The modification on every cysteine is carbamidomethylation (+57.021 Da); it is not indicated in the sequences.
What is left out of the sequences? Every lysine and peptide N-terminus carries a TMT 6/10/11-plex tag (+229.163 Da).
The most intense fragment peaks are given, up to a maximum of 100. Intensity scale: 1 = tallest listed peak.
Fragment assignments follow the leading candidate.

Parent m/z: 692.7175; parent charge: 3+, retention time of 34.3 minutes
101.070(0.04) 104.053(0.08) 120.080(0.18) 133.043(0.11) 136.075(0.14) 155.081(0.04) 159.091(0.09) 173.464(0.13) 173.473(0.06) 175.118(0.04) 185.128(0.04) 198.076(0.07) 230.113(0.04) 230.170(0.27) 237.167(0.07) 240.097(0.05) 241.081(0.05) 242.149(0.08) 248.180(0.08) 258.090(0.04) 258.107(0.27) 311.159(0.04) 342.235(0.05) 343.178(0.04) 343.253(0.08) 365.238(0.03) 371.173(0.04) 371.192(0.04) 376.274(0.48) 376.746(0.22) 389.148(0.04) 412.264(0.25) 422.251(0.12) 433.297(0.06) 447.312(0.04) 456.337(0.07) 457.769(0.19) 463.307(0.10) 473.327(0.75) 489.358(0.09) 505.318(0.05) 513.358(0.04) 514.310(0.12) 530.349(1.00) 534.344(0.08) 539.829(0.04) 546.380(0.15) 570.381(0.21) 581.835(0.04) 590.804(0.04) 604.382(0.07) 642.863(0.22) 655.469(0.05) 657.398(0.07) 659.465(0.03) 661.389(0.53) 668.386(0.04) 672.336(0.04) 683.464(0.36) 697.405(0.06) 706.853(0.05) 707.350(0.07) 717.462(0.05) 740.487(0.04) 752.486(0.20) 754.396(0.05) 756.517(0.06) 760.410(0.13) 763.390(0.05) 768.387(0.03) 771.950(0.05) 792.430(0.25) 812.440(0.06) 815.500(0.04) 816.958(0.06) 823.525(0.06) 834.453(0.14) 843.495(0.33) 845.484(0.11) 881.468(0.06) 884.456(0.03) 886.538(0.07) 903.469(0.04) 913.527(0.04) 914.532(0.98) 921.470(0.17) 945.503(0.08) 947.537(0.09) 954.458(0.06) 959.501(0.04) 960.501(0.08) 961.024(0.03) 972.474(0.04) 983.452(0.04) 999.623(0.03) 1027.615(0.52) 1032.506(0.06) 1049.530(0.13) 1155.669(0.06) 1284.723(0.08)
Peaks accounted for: y1 +K at 376.274, y2 +P at 473.327, y2++ at 237.167, y3 +G at 530.349, y4 +M at 661.389, y5 +M at 792.430, y6 +E at 921.470, y7 +Q at 1049.530, b1 +I at 343.253, b2 +I at 456.337, b3 +G at 513.358, b4 +G at 570.381, b5 +I at 683.464, b6 +C at 843.495, b7 +A at 914.532, b8 +I at 1027.615, b9 +Q at 1155.669, b10 +E at 1284.723, y6-H2O at 903.469, y7-NH3 at 1032.506, a5 at 655.469, a6 at 815.500, a7 at 886.538, a8 at 999.623, int. GP at 155.081, int. AI at 185.128, int. QE-CO at 230.113, int. QE-H2O at 240.097, int. IQ at 242.149, int. QE at 258.107, int. IQE at 371.192, int. QEM at 389.148, imm Q at 101.070, imm M at 104.053, imm C(cam) at 133.043, cleaved tag at 230.170
Hits:
  IIGGICAIQEMMGPK 99%
Mods: only the fixed ones | Precursor mass error: -1.9 ppm | Explained intensity: 60% | Cleavages seen: 14 of 14 | From protein: Peroxidase (CTHT_0054130, G0SBM7) | Location: 173-187

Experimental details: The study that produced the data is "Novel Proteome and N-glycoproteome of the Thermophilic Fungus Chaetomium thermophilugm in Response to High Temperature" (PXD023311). The analysed material came from Thermochaetoides thermophila. The sample: strain: CGMCC 3.17990; material: mycelium; medium: CCM medium; time: 3 days growth; temperature: 30, 50 and 55 °C mixed in one TMT set; fraction: 8. The proteins underwent trypsin digestion. Acquisition: HCD on Q Exactive Plus.